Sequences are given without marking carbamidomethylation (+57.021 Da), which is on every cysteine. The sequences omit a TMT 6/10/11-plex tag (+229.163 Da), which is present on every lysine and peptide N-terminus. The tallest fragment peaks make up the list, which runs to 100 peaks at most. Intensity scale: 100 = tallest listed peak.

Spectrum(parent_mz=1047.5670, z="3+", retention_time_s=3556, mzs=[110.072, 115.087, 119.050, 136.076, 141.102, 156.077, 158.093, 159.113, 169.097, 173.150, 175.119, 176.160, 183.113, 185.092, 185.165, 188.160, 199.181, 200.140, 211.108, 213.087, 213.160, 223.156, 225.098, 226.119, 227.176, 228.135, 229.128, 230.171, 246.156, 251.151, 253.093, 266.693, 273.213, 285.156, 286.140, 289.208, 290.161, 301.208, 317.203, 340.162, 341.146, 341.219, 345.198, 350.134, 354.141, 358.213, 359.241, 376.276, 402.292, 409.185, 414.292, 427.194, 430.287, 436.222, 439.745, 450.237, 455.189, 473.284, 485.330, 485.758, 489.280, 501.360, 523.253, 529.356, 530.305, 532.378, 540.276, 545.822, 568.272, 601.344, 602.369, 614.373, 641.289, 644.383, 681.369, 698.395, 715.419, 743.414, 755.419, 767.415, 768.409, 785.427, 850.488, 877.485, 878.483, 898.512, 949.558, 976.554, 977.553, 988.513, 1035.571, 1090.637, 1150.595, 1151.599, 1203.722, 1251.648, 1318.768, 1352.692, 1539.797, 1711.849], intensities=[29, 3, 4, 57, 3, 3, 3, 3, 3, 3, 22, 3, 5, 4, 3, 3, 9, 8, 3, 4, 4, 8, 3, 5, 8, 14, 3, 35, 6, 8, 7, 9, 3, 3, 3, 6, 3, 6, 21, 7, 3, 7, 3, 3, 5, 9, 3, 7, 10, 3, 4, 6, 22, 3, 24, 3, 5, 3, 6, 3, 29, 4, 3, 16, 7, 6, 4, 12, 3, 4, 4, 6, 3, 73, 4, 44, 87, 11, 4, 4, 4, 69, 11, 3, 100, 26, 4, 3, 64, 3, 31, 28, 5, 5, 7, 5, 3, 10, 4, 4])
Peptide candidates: {"SIVDAYVLLNLGDSVTTDHISPAGNIAR": "99%"}
Modifications: only the fixed ones
Calculated monoisotopic mass: 3139.6716 Da
Mass error: +2.4 ppm
Bonds covered: 22 of 27
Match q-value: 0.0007
Organism: Mus musculus
Neutral mass: 3139.679 Da
Fragment matches: 110.072 imm H, 136.076 imm Y, 141.102 int PA-CO, 158.093 y1-NH3, 169.097 int PA, 175.119 y1, 185.092 int SP, 185.165 int IV-CO, 199.181 int LL-CO, 200.140 int LN-CO, 213.160 int IV, 223.156 int HI-CO, 225.098 int DH-CO, 226.119 int PAG, 227.176 int LL, 228.135 int LN, 229.128 y2-NH3, 230.171 cleaved tag, 246.156 y2, 251.151 int HI, 253.093 int DH, 285.156 int NLG, 286.140 int VDA, 289.208 a1, 317.203 b1, 340.162 int PAGN, 341.219 int LLN, 350.134 int DAY, 354.141 int TDH, 359.241 y3, 402.292 a2, 430.287 b2, 455.189 int TTDH, 473.284 y4, 501.360 a3, 529.356 b3, 530.305 y5, 601.344 y6, 644.383 b4, 681.369 y7-NH3, 698.395 y7, 715.419 b5, 767.415 y8-H2O, 785.427 y8, 850.488 a6, 878.483 b6, 898.512 y9, 949.558 a7, 977.553 b7, 1035.571 y10, 1090.637 b8, 1150.595 y11, 1151.599 y11 isotope, 1203.722 b9, 1251.648 y12, 1352.692 y13

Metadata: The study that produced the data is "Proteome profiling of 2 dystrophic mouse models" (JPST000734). Source species: Mus musculus. Recorded for this sample: strain: C57BL/6 background; material: tibialis anterior muscle; health: mixed: healthy and Duchenne muscular dystrophy models; time: 16 weeks of age; multiplexed genotypes: wild type, mdx, mdx52 (3 mice each); fraction: IEF fraction 35. The digest was prepared with trypsin. For these measurements the instrument was Q Exactive and fragmentation was done by HCD.